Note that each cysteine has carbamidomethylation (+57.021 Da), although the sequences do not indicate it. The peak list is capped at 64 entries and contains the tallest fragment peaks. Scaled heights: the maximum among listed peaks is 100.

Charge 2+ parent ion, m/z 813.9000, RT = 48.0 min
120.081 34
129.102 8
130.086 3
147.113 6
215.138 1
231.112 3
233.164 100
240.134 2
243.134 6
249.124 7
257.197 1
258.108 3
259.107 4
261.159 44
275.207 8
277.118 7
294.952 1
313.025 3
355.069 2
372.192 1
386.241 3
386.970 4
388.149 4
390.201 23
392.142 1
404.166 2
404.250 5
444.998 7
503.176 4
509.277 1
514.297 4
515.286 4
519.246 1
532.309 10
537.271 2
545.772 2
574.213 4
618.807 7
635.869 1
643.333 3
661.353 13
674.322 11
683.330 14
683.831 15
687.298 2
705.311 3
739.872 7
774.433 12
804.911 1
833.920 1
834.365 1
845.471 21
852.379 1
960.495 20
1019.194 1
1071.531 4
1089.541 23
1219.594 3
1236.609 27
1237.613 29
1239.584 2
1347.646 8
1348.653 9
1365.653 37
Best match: FIEFEDALEQEKK picked at isotope +1, probability 90%
Mods: none | Elemental formula: C74H112N16O25 | Calculated mass: 1624.7985 Da | Bond coverage: 12 of 12 | Source protein: C-Jun-amino-terminal kinase-interacting protein 3 (MAPK8IP3, Q9UPT6) | Protein positions: 108-120 | Observed mass: 1625.785 Da (M+1 peak)
Peak identities:
120.081	Imm-F
129.102	y1-H2O
130.086	y1-NH3
147.113	y1
215.138	int IE-CO
233.164	a2
243.134	int IE
249.124	int EF-CO
257.197	y2-H2O
258.108	int EQ
259.107	int EF-H2O
261.159	b2
275.207	y2
277.118	int EF
372.192	b3-H2O
386.241	y3-H2O
390.201	b3
392.142	int FED
404.250	y3
509.277	a4
514.297	y4-H2O
515.286	y4-NH3
519.246	int IEFE
532.309	y4
537.271	b4
618.807	y10(2+)
661.353	y5
674.322	y11-H2O(2+)
683.330	y11(2+)
683.831	y11(2+) isotope
739.872	y12(2+)
774.433	y6
834.365	b7-H2O
845.471	y7
852.379	b7
960.495	y8
1071.531	y9-H2O
1089.541	y9
1236.609	y10
1237.613	y10 isotope
1347.646	y11-H2O
1348.653	y11-H2O isotope
1365.653	y11

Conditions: The sample material stems from Homo sapiens. Digestion of the proteins employed trypsin. Peptides were fragmented with HCD.